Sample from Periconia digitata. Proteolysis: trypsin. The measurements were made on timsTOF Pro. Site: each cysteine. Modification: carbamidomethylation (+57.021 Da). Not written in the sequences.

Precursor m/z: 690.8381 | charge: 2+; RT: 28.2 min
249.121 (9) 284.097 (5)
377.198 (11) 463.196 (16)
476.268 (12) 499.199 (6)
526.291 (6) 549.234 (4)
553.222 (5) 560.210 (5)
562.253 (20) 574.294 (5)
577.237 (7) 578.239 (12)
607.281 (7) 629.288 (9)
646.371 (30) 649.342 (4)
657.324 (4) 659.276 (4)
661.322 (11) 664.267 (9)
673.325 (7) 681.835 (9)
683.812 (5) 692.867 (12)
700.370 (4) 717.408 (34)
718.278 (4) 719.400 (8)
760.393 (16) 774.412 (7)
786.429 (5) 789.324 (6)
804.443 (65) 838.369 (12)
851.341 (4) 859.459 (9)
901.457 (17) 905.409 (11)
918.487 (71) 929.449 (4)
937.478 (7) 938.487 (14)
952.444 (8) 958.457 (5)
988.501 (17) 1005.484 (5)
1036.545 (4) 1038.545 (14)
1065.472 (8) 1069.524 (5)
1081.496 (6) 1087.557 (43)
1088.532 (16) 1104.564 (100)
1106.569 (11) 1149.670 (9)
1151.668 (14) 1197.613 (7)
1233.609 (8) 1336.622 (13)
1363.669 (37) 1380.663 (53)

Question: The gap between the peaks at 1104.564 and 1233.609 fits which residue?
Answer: Gap: 129.045 | Match: glutamate (E) | Residue mass: 129.043

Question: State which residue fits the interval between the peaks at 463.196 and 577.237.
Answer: Between the peaks lies a gap of 114.041, matching asparagine (N), for which the residue mass is 114.043.

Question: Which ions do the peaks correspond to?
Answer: 1104.564 y10 | 918.487 y9 | 804.443 y8 | 1380.663 precursor | 717.408 y7 | 646.371 y6 | 901.457 y9-NH3 | 463.196 b3 | 476.268 y4 | 905.409 b8 | 377.198 y3 | 249.121 a2 | 681.835 precursor-H2O 2+ | 664.267 b5 | 1233.609 y11 | 577.237 b4 | 789.324 b7-NH3 | 560.210 b4-NH3 | 786.429 y8-H2O | 718.278 b6-NH3

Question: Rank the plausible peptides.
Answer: FEWNSAAVVTEK (confident)

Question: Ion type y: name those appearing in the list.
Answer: y3, y4, y6, y7, y8, y9, y10 and y11.

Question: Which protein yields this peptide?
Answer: Cystathionine beta-synthase (PDIGIT_LOCUS10559, A0A9W4XXB6), residues 495 to 506.

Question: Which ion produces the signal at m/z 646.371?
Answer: m/z 646.371 is identified as y6, representing the last 6 residues (AVVTEK), charge 1+.

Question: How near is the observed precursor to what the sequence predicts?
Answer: We calculate m/z 690.8433, so the error is -7.6 ppm.